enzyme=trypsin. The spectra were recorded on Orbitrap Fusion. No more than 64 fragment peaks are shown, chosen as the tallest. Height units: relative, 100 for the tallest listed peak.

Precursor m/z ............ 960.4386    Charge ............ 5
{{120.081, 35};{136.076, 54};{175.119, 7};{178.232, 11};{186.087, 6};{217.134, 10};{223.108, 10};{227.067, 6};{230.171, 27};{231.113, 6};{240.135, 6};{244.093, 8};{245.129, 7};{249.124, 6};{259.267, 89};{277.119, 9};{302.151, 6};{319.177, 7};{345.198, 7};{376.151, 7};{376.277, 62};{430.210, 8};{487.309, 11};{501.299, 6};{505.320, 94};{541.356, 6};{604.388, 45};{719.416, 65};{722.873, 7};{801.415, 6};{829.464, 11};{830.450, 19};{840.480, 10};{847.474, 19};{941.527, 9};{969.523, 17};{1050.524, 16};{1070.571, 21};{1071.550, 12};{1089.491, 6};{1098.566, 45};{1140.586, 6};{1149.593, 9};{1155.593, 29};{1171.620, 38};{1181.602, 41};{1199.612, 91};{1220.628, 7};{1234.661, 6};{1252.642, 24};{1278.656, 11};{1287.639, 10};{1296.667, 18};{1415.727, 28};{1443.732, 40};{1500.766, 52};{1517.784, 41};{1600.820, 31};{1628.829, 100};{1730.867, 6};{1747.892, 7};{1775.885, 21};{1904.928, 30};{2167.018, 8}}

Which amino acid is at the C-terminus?
It is lysine (K).

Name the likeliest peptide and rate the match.
(tmt)-DRPIEEETPFGQFEFDDDEEIRAPYDSEDSYQDVEK(tmt)
How sure: 0.99

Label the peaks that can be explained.
- 120.081: imm(F)
- 136.076: imm(Y)
- 186.087: internal GQ
- 217.134: internal PF-28
- 230.171: cleaved tag
- 244.093: internal QD
- 245.129: internal PF
- 249.124: internal FE-28
- 277.119: internal FE
- 302.151: internal PFG
- 345.198: b1
- 376.151: internal PYD
- 376.277: y1
- 430.210: internal PFGQ
- 487.309: y2-18
- 501.299: b2
- 505.320: y2
- 604.388: y3
- 719.416: y4
- 829.464: y5-18
- 830.450: y5-17
- 840.480: b5
- 847.474: y5
- 941.527: a6
- 969.523: b6
- 1070.571: a7
- 1098.566: b7
- 1171.620: a8
- 1181.602: b8-18
- 1199.612: b8
- 1278.656: b9-18
- 1296.667: b9
- 1443.732: b10
- 1500.766: b11
- 1600.820: a12
- 1628.829: b12
- 1747.892: a13
- 1775.885: b13
- 1904.928: b14
- 2167.018: b16

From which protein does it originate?
Uncharacterized protein YteA (yteA, P42408), residues 127 to 162.

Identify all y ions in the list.
y1, y2, y3, y4 and y5.

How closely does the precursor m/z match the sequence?
Expected m/z 960.4427; deviation -4.3 ppm.

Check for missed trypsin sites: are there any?
Count: 1. Location: after R22.